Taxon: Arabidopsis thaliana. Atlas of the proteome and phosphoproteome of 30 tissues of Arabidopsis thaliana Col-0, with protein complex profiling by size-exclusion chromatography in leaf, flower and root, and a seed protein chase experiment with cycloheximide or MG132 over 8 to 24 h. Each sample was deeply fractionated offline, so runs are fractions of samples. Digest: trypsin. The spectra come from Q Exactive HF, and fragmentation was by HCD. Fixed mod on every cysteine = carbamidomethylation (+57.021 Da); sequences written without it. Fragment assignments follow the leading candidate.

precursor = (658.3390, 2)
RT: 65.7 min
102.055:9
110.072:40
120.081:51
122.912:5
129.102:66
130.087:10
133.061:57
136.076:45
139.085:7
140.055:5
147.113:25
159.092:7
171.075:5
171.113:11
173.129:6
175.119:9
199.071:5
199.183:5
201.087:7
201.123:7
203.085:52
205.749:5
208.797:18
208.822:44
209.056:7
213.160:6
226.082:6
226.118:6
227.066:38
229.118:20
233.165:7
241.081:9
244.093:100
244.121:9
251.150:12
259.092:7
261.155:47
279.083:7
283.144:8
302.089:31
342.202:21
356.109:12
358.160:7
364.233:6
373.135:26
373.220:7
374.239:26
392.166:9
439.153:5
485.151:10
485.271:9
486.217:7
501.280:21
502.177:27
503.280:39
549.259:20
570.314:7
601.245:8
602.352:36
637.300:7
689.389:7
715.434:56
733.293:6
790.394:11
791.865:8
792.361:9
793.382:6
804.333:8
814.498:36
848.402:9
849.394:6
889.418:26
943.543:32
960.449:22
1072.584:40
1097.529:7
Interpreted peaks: 147.11: y1, 261.16: y2, 374.24: y3, 503.28: y4, 602.35: y5, 715.43: y6, 814.50: y7, 943.54: y8, 1072.58: y9, 244.09: b2, 373.14: b3, 502.18: b4, 601.25: b5, 129.10: y1-18, 130.09: y1-17, 485.27: y4-18, 226.08: b2-18, 227.07: b2-17, 356.11: b3-17, 485.15: b4-17, 201.12: internal-EV-28, 213.16: internal-VL, 229.12: internal-EV, 241.08: internal-EE-18, 259.09: internal-EE, 342.20: internal-EVL, 358.16: internal-EEV, 486.22: internal-QEEV, 102.06: imm(E)
Putative peptide: DQEEVLVEINK
Posterior probability: 0.99
Not ruled out: nothing close
Chemical formula: C56H94N14O22; Calculated mass: 1314.6667 Da; Intensity explained: 52%; Order not fixed by the main ion series: D1-Q2